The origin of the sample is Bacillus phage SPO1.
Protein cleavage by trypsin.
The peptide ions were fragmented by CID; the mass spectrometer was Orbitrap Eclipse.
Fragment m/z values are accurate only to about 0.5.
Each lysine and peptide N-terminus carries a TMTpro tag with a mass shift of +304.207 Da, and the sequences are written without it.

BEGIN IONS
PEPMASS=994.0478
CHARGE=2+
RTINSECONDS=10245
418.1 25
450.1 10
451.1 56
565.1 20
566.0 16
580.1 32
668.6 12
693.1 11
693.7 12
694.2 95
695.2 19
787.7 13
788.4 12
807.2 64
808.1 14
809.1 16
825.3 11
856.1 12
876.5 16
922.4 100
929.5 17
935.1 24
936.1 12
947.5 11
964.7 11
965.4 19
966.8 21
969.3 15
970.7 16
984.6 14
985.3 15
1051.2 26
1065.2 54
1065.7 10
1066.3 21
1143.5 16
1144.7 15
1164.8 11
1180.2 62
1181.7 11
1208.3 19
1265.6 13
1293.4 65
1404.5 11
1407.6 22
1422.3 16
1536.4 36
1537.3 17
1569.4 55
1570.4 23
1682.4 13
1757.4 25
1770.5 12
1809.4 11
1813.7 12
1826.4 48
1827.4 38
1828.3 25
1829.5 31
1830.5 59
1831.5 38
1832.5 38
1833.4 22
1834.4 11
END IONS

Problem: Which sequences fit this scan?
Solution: LFEIDEELNEK, probability 0.99

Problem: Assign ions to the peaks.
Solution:
418.1	b1
451.1	y1
565.1	b2
580.1	y2
694.2	y3 or b3
807.2	y4 or b4
922.4	b5
1051.2	b6
1065.2	y6
1180.2	y7
1293.4	y8
1404.5	y9-H2O
1407.6	b9
1422.3	y9
1536.4	b10
1537.3	b10 iso1
1569.4	y10
1570.4	y10 iso1

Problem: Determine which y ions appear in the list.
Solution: y1, y2, y6, y7, y8, y9 and y10.